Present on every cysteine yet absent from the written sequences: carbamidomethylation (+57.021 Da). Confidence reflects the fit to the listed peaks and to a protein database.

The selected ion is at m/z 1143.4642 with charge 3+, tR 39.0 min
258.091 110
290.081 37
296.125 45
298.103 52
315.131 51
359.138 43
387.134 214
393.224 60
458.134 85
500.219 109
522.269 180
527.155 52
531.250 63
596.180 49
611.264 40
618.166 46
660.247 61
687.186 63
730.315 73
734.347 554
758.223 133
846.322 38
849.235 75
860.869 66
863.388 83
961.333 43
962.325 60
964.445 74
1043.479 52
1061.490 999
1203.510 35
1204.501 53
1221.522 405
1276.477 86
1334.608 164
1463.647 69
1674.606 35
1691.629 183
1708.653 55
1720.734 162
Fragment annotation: nothing assigned
Candidate: not identified
Observed mass: 3427.371 Da

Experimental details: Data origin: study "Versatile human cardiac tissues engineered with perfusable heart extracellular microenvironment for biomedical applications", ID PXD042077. Sample species: Sus scrofa domesticus. Enzyme used for proteolysis: trypsin. Instrument: Q Exactive HF; fragmentation: HCD.